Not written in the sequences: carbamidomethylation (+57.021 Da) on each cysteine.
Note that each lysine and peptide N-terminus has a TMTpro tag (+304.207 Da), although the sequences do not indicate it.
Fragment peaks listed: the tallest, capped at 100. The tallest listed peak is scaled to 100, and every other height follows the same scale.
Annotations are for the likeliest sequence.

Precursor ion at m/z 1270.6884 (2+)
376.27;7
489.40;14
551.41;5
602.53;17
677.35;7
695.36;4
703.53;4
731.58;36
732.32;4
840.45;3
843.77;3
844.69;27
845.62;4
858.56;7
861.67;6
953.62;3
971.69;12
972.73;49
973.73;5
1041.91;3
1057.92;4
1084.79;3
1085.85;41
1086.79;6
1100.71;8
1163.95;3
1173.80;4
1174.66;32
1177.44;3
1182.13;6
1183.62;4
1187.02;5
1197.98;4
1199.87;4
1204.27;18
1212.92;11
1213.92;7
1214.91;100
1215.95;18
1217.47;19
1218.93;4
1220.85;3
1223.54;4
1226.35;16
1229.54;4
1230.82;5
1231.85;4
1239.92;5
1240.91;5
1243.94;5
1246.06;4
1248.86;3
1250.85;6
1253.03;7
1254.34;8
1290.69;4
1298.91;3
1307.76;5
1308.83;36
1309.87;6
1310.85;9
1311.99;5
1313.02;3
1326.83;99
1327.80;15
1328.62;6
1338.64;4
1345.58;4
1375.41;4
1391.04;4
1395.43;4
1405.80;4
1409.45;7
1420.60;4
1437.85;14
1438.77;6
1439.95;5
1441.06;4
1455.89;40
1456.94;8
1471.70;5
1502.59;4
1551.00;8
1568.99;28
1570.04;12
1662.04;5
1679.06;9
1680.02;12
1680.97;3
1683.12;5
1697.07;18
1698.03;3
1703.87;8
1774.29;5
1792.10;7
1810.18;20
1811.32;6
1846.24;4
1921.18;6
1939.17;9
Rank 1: unidentified
Precursor neutral mass: 2539.362 Da

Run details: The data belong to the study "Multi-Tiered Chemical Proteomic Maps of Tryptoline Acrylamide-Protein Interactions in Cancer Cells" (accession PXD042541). The origin of the sample is Homo sapiens. Recorded for this sample: strain: Ramos; material: cells. Proteolysis was carried out with trypsin. Fragmentation used: CID. The fragment scans are low resolution (about ±0.5 m/z).